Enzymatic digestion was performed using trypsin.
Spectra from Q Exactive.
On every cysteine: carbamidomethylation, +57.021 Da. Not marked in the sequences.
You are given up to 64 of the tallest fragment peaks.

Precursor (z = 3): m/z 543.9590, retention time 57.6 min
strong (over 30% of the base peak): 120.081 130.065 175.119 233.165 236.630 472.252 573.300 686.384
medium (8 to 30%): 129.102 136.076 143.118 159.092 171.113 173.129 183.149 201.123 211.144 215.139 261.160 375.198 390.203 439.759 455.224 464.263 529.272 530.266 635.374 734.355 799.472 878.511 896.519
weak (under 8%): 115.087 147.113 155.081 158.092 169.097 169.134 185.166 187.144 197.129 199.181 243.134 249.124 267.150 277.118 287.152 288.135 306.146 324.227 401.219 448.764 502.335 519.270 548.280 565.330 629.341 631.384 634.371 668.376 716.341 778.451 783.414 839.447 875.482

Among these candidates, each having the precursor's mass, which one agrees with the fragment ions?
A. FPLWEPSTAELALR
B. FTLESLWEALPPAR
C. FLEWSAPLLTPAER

FLEWSAPLLTPAER, choice C.

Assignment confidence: near certain, 99%
Annotation: 175.119 -> y1, 375.198 -> y3, 472.252 -> y4, 236.630 -> y4(2+), 573.300 -> y5, 287.152 -> y5(2+), 686.384 -> y6, 799.472 -> y7, 896.519 -> y8, 448.764 -> y8(2+), 261.160 -> b2, 390.203 -> b3, 734.355 -> b6, 158.092 -> y1-17, 455.224 -> y4-17, 668.376 -> y6-18, 878.511 -> y8-18, 439.759 -> y8-18(2+), 716.341 -> b6-18, 233.165 -> a2, 169.097 -> int. AP, 183.149 -> int. PL-28, 187.144 -> int. LT-28, 197.129 -> int. LT-18, 211.144 -> int. PL, 215.139 -> int. LT, 243.134 -> int. LE, 324.227 -> int. PLL, 120.081 -> imm(F), 159.092 -> imm(W)